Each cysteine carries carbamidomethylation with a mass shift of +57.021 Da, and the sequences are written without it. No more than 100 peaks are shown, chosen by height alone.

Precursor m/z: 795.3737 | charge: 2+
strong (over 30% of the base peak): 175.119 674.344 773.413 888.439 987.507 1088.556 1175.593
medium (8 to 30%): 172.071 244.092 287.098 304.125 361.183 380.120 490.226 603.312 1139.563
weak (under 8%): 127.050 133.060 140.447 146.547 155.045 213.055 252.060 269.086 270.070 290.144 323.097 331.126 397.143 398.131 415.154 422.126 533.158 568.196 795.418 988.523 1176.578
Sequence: GNDQSTVDVALEADR (confidence 99%)
Calculated mass: 1588.7329 Da
Precursor mass error: -0.0 ppm
Explained intensity: 86%
Cleavages seen: 13 of 14
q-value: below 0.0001
Protein match: Serine--tRNA ligase (serS, A0AAD3X2E1)
Measured neutral mass: 1588.733 Da
Peak identities: b2-NH3 = 155.045, b2 = 172.071, y1 = 175.119, DQ internal = 244.092, b3-H2O = 269.086, b3-NH3 = 270.070, b3 = 287.098, y2 = 290.144, DQS internal = 331.126, y3 = 361.183, b4-H2O = 397.143, b4-NH3 = 398.131, b4 = 415.154, y4 = 490.226, y5 = 603.312, y6 = 674.344, y7 = 773.413, y8 = 888.439, y9 = 987.507, y10 = 1088.556, y11 = 1175.593

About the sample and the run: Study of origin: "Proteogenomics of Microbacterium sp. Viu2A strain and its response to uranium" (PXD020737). Organism of origin: Microbacterium sp. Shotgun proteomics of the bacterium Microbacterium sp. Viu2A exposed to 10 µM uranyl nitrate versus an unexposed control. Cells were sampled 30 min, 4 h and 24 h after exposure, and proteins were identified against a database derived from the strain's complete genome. Recorded for this sample: strain: Viu2A. Protease for the digest: trypsin. MS/MS acquired on Q Exactive HF.